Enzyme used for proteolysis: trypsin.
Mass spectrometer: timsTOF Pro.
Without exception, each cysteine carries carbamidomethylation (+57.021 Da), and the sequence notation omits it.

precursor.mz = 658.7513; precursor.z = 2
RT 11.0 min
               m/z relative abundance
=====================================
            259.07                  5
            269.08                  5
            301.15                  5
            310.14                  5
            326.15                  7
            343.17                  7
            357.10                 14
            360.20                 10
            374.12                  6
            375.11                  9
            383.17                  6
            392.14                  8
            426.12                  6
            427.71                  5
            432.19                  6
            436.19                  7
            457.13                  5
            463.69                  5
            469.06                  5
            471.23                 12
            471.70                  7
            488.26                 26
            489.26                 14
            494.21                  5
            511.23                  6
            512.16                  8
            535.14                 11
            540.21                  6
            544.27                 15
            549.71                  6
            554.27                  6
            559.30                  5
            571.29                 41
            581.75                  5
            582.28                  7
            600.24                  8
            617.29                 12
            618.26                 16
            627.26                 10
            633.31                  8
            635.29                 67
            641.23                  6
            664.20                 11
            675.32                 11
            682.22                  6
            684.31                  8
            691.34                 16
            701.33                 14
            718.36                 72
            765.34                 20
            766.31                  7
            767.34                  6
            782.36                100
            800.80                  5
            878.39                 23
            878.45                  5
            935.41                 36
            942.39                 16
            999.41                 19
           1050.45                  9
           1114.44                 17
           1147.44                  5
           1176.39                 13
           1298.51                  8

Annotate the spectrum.
360.20 (y3), 488.26 (y4), 635.29 (y5), 782.36 (y6), 942.39 (y7), 471.70 (y7 2+), 999.41 (y8), 1114.44 (y9), 375.11 (b4), 535.14 (b5), 682.22 (b6), 343.17 (y3-NH3), 471.23 (y4-NH3), 571.29 (y5-CH4SO), 618.26 (y5-NH3), 718.36 (y6-CH4SO), 765.34 (y6-NH3), 383.17 (y6-NH3 2+), 878.39 (y7-CH4SO), 935.41 (y8-CH4SO), 357.10 (b4-H2O), 664.20 (b6-H2O)

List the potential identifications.
DSDGCFM[Oxidation]QQGR (prob. 99%)